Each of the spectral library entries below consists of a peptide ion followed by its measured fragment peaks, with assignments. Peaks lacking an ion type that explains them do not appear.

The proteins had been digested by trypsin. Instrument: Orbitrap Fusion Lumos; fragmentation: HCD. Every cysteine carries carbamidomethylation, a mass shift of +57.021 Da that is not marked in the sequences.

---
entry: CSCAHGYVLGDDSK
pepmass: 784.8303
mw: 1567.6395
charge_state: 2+
peakList:
- {mass_to_charge: 129.102, intensity: 14, label: "y_1-H2O"}
- {mass_to_charge: 133.042, intensity: 11, label: "a_1"}
- {mass_to_charge: 147.113, intensity: 20, label: "y_1"}
- {mass_to_charge: 234.146, intensity: 67, label: "y_2"}
- {mass_to_charge: 248.070, intensity: 12, label: "b_2"}
- {mass_to_charge: 349.174, intensity: 25, label: "y_3"}
- {mass_to_charge: 390.091, intensity: 10, label: "b_3-H2O"}
- {mass_to_charge: 408.102, intensity: 16, label: "b_3"}
- {mass_to_charge: 479.142, intensity: 16, label: "b_4"}
- {mass_to_charge: 521.222, intensity: 42, label: "y_5"}
- {mass_to_charge: 545.764, intensity: 10, label: "y_10^2"}
- {mass_to_charge: 588.204, intensity: 22, label: "a_5"}
- {mass_to_charge: 616.197, intensity: 40, label: "b_5"}
- {mass_to_charge: 634.308, intensity: 31, label: "y_6"}
- {mass_to_charge: 661.296, intensity: 30, label: "y_12^2"}
- {mass_to_charge: 673.222, intensity: 17, label: "b_6"}
- {mass_to_charge: 704.813, intensity: 17, label: "y_13^2"}
- {mass_to_charge: 733.379, intensity: 27, label: "y_7"}
- {mass_to_charge: 775.826, intensity: 73, label: "precursor-H2O^2"}
- {mass_to_charge: 776.321, intensity: 100, label: "precursor-NH3^2"}
- {mass_to_charge: 836.289, intensity: 32, label: "b_7"}
- {mass_to_charge: 896.434, intensity: 19, label: "y_8"}
- {mass_to_charge: 935.352, intensity: 45, label: "b_8"}
- {mass_to_charge: 953.460, intensity: 91, label: "y_9"}
- {mass_to_charge: 1048.437, intensity: 42, label: "b_9"}
- {mass_to_charge: 1090.520, intensity: 69, label: "y_10"}
- {mass_to_charge: 1105.451, intensity: 9, label: "b_10"}
- {mass_to_charge: 1161.557, intensity: 27, label: "y_11"}
- {mass_to_charge: 1220.489, intensity: 25, label: "b_11"}
- {mass_to_charge: 1321.593, intensity: 11, label: "y_12"}
- {mass_to_charge: 1335.513, intensity: 63, label: "b_12"}
Match probability: 99%

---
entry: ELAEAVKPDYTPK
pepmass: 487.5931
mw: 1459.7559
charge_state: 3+
peakList:
- {mass_to_charge: 129.103, intensity: 65, label: "y_1-H2O"}
- {mass_to_charge: 136.076, intensity: 16, label: "Imm-Y"}
- {mass_to_charge: 147.113, intensity: 12, label: "y_1"}
- {mass_to_charge: 173.093, intensity: 18, label: "AE-CO internal"}
- {mass_to_charge: 201.087, intensity: 36, label: "AE internal"}
- {mass_to_charge: 215.140, intensity: 50, label: "a_2"}
- {mass_to_charge: 225.124, intensity: 11, label: "b_2-H2O"}
- {mass_to_charge: 243.134, intensity: 13, label: "b_2"}
- {mass_to_charge: 244.167, intensity: 50, label: "y_2"}
- {mass_to_charge: 272.126, intensity: 26, label: "AEA internal"}
- {mass_to_charge: 296.161, intensity: 14, label: "b_3-H2O"}
- {mass_to_charge: 360.684, intensity: 12, label: "y_6^2"}
- {mass_to_charge: 424.730, intensity: 32, label: "y_7^2"}
- {mass_to_charge: 474.265, intensity: 11, label: "y_8^2"}
- {mass_to_charge: 508.279, intensity: 13, label: "y_4"}
- {mass_to_charge: 509.784, intensity: 66, label: "y_9^2"}
- {mass_to_charge: 565.298, intensity: 36, label: "y_10-H2O^2"}
- {mass_to_charge: 574.305, intensity: 41, label: "y_10^2"}
- {mass_to_charge: 600.817, intensity: 12, label: "y_11-H2O^2"}
- {mass_to_charge: 609.823, intensity: 59, label: "y_11^2"}
- {mass_to_charge: 720.361, intensity: 100, label: "y_6"}
- {mass_to_charge: 848.449, intensity: 25, label: "y_7"}
Match probability: 99%

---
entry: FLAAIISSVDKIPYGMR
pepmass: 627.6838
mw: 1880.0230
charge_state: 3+
peakList:
- {mass_to_charge: 120.081, intensity: 45, label: "Imm-F"}
- {mass_to_charge: 175.119, intensity: 12, label: "y_1"}
- {mass_to_charge: 233.166, intensity: 67, label: "a_2"}
- {mass_to_charge: 256.166, intensity: 15, label: "LAA internal"}
- {mass_to_charge: 261.160, intensity: 24, label: "b_2"}
- {mass_to_charge: 332.198, intensity: 15, label: "b_3"}
- {mass_to_charge: 623.298, intensity: 42, label: "y_5"}
- {mass_to_charge: 683.361, intensity: 25, label: "y_12^2"}
- {mass_to_charge: 683.867, intensity: 25, label: "y_12^2 isotope"}
- {mass_to_charge: 739.899, intensity: 12, label: "y_13^2"}
- {mass_to_charge: 775.422, intensity: 27, label: "y_14^2"}
- {mass_to_charge: 810.949, intensity: 100, label: "y_15^2"}
- {mass_to_charge: 979.508, intensity: 12, label: "y_8"}
- {mass_to_charge: 1252.633, intensity: 12, label: "y_11"}
Match probability: 99%